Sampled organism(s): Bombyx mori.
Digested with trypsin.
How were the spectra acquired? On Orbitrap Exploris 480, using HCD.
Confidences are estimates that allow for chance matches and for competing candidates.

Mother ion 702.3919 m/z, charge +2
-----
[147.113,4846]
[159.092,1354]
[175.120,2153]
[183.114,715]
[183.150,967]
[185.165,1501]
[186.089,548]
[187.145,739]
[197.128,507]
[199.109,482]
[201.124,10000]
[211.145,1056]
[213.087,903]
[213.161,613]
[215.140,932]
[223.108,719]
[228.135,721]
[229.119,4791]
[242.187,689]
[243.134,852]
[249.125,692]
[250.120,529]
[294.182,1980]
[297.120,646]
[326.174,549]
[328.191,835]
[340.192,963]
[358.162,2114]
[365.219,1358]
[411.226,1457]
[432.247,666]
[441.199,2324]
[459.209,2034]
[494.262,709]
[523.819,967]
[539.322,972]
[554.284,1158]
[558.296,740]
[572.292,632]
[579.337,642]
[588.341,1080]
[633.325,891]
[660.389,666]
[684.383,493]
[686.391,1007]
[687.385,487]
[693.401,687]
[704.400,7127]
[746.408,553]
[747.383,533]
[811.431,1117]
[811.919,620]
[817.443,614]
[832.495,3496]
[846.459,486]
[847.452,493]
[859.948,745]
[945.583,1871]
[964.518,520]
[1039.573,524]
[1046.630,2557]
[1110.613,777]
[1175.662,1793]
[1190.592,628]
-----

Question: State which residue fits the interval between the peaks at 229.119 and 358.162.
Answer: Observed difference: 129.043. Matching residue: glutamate (E). Residue mass: 129.043.

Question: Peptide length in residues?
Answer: Number of residues: 12.

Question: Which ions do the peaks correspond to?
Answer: 147.113 (y(1) +K), 294.182 (y(2) +F), 365.219 (y(3) +A), 494.262 (y(4) +E), 704.400 (y(6) +PL), 832.495 (y(7) +K), 945.583 (y(8) +L), 1046.630 (y(9) +T), 523.819 (y(9)²⁺), 1175.662 (y(10) +E), 588.341 (y(10)²⁺), 229.119 (b(2) +DL), 358.162 (b(3) +E), 459.209 (b(4) +T), 572.292 (b(5) +L), 1039.573 (b(9)), 1110.613 (b(10) +A), 686.391 (y(6)-H2O), 579.337 (y(10)-H2O²⁺), 441.199 (b(4)-H2O), 554.284 (b(5)-H2O), 201.124 (a(2)), 183.150 (internal-PL-CO), 187.145 (internal-TL-CO), 197.128 (internal-TL-H2O), 211.145 (internal-PL), 215.140 (internal-TL), 242.187 (internal-LK), 243.134 (internal-LE), 411.226 (internal-PLEA), 558.296 (internal-PLEAF)

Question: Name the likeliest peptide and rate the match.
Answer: DLETLKPLEAFK
Conf.: confident, 99%
Further peaks fit a co-eluting peptide: MANFNEKPVIFALSNPTSK [z=3] - 432.247 (y(4)), 633.325 (y(6)), 746.408 (y(7)), 817.443 (y(8)), 964.518 (y(9))